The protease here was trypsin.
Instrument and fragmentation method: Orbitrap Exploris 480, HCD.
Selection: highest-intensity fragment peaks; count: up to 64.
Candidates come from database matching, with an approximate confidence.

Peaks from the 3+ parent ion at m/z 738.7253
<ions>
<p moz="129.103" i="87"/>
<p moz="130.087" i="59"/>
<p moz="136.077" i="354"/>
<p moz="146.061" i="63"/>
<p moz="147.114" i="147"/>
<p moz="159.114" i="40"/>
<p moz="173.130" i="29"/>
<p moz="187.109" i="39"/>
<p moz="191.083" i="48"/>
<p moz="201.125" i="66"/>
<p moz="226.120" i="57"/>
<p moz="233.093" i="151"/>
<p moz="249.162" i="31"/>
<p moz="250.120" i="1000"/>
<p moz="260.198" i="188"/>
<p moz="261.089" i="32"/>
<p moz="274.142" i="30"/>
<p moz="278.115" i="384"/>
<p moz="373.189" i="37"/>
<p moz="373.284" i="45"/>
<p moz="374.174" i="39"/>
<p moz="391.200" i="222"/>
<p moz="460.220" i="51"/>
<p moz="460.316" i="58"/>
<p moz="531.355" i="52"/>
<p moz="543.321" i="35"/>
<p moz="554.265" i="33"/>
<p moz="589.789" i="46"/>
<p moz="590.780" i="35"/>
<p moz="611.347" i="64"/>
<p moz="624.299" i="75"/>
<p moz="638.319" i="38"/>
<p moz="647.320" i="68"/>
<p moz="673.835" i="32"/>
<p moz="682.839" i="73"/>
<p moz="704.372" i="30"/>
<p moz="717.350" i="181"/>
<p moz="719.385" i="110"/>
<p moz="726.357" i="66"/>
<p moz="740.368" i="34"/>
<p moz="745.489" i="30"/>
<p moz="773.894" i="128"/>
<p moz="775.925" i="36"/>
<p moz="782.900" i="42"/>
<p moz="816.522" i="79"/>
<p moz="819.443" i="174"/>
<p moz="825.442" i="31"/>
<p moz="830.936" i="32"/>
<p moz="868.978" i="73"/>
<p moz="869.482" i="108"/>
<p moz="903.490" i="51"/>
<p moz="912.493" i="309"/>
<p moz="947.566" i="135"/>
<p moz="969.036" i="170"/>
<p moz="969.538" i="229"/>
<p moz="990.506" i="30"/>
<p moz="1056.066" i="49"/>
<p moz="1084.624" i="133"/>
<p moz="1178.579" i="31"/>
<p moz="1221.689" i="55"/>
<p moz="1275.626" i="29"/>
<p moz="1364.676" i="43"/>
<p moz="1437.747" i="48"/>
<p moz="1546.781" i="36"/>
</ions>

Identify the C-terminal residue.
That is lysine (K).

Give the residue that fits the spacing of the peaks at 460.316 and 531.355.
The interval measures 71.039 and matches alanine (A), residue mass 71.037.

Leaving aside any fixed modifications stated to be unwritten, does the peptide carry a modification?
None.

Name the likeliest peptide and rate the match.
1) NYLSVSLSEHHMATLASIIK (prob. 0.99)

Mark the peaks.
* 147.114 = y1
* 260.198 = y2
* 373.284 = y3
* 460.316 = y4
* 531.355 = y5
* 745.489 = y7
* 816.522 = y8
* 947.566 = y9
* 1084.624 = y10
* 1221.689 = y11
* 611.347 = y11²⁺
* 719.385 = y13²⁺
* 775.925 = y14²⁺
* 819.443 = y15²⁺
* 868.978 = y16²⁺
* 912.493 = y17²⁺
* 969.036 = y18²⁺
* 278.115 = b2
* 391.200 = b3
* 129.103 = y1-H2O
* 130.087 = y1-NH3
* 903.490 = y17-H2O²⁺
* 261.089 = b2-NH3
* 373.189 = b3-H2O
* 374.174 = b3-NH3
* 460.220 = b4-H2O
* 250.120 = a2
* 159.114 = int. SV-CO
* 173.130 = int. LS-CO
* 187.109 = int. SV
* 201.125 = int. LS
* 274.142 = int. SVS
* 136.077 = immonium Y
* 869.482 = y16²⁺ isotope
* 969.538 = y18²⁺ isotope

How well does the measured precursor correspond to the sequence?
m/z (calc) = 738.7244; error = +1.2 ppm.